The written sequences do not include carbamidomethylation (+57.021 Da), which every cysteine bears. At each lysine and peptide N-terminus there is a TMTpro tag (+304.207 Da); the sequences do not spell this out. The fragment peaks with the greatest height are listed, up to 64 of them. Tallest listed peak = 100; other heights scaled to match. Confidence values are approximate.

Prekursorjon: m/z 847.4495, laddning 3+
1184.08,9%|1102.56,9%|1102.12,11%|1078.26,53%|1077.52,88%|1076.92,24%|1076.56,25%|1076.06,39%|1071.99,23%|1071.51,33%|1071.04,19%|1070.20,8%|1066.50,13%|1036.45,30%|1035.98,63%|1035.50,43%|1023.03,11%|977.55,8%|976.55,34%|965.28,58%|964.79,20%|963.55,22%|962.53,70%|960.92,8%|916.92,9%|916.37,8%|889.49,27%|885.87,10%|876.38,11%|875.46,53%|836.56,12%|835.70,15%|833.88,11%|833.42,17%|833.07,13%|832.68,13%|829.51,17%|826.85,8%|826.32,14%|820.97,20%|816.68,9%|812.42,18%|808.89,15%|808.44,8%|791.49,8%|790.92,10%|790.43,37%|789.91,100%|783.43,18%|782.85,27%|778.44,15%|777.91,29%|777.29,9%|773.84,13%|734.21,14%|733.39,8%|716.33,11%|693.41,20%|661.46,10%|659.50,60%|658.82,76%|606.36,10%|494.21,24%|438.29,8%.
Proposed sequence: TSLSPVSPYDNLSPVAQAAYR, probability 99%
Modified residues: only the fixed ones | Monoisotopic mass: 2539.3243 Da | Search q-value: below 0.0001 | Species: Streptomyces formicae | Neutral mass: 2539.327 Da | Order not fixed by the main ion series: T1-L3, P8-N11, V15-A18
Fragment annotation: 438.29 = y8++, 606.36 = b3+, 693.41 = b4+, 733.39 = b11++, 778.44 = y7+, 782.85 = y14++, 789.91 = b12++, 790.43 = b5+, 826.32 = y15++, 833.42 = b13++, 875.46 = y8+, 876.38 = y8+ isotope, 889.49 = b6+, 962.53 = y9+, 963.55 = y9+ isotope, 976.55 = b7+, 977.55 = b7+ isotope, 1066.50 = b18++, 1102.12 = b19++, 1184.08 = b20++

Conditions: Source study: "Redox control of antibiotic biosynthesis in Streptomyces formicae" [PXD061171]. Sample origin: Streptomyces formicae. Sample details: material: whole-cell biomass; medium: SFM agar; time: 5 days growth. The protease here was trypsin. Measured on Orbitrap Eclipse (CID). Fragments were measured at unit resolution, so match them within 0.5 m/z.